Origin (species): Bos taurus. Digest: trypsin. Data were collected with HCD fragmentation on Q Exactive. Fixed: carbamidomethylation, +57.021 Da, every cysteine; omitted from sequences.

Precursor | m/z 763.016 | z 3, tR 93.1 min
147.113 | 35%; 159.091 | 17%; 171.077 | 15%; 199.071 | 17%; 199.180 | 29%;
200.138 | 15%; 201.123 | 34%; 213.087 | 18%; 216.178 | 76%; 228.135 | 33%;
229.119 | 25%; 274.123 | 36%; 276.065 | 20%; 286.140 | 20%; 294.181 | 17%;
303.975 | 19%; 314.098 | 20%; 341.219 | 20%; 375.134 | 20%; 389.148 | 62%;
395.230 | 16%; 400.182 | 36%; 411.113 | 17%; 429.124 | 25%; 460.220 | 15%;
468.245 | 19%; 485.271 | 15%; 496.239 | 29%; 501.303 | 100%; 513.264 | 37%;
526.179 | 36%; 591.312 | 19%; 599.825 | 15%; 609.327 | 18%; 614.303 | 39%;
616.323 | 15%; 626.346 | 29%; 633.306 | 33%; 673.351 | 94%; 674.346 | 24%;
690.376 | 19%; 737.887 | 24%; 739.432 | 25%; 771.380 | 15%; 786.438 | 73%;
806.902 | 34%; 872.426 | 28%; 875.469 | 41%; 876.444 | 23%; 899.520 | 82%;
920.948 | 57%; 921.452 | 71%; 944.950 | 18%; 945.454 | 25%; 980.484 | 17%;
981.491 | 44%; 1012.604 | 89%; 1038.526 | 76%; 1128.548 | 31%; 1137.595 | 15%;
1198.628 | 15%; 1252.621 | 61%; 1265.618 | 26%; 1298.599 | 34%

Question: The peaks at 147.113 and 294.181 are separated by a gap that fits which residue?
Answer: Measured gap 147.068 versus residue mass 147.068: a match to phenylalanine (F).

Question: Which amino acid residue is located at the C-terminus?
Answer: K = lysine.

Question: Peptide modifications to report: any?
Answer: The answer is no.

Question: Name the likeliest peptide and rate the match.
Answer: ESDDPMAYIHFTAEGEVTFK 99%

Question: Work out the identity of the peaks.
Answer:
147.113: y(1)
294.181: y(2)
395.230: y(3)
981.491: y(9)
1128.548: y(10)
1265.618: y(11)
633.306: y(11) 2+
771.380: y(13) 2+
806.902: y(14) 2+
872.426: y(15) 2+
920.948: y(16) 2+
199.071: b(2)-H2O
314.098: b(3)-H2O
429.124: b(4)-H2O
526.179: b(5)-H2O
921.452: y(16) 2+ iso1
Probable co-eluting peptide: GDINILLIGDPSVAK/2 at m/z 762.94, with b(3) 286.140, b(4) 400.182, y(5) 501.303, b(5) 513.264, b(6) 626.346, y(7) 673.351, b(7) 739.432, y(8) 786.438, y(9) 899.520, y(10) 1012.604